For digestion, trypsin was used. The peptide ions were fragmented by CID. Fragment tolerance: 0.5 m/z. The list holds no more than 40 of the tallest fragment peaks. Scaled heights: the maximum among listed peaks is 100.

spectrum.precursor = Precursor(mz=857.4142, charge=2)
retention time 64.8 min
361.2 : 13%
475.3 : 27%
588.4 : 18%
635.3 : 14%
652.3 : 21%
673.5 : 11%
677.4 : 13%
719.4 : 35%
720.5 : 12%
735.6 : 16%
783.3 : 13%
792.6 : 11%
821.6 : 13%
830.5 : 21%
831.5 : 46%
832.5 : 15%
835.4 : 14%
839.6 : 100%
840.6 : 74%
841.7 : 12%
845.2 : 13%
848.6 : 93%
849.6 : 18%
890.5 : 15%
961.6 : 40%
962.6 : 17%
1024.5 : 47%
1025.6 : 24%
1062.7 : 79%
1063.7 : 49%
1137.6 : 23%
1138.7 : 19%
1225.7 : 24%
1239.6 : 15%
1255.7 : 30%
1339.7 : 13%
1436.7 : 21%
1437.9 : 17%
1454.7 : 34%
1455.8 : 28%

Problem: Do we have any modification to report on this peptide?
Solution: Nope.

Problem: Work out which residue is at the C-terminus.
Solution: K (lysine).

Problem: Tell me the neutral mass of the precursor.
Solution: The value is 1712.814 Da, the product of (m/z − 1.00728) and 2.

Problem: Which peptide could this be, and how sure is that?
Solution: MQDNYTIEMLNITK, 0.99

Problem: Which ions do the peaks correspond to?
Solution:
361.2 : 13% y3
475.3 : 27% y4
588.4 : 18% y5
635.3 : 14% b5-17
652.3 : 21% b5
673.5 : 11% unknown
677.4 : 13% unknown
719.4 : 35% y6
720.5 : 12% y6 13C
735.6 : 16% unknown
783.3 : 13% unknown
792.6 : 11% unknown
821.6 : 13% unknown
830.5 : 21% y7-18
831.5 : 46% y7-17
832.5 : 15% y7-17 13C
835.4 : 14% unknown
839.6 : 100% unknown
840.6 : 74% unknown
841.7 : 12% unknown
845.2 : 13% unknown
848.6 : 93% unknown
849.6 : 18% unknown
890.5 : 15% unknown
961.6 : 40% y8
962.6 : 17% y8 13C
1024.5 : 47% unknown
1025.6 : 24% unknown
1062.7 : 79% y9
1063.7 : 49% y9 13C
1137.6 : 23% unknown
1138.7 : 19% unknown
1225.7 : 24% y10
1239.6 : 15% b10
1255.7 : 30% unknown
1339.7 : 13% y11
1436.7 : 21% y12-18
1437.9 : 17% y12-18 13C
1454.7 : 34% y12
1455.8 : 28% y12 13C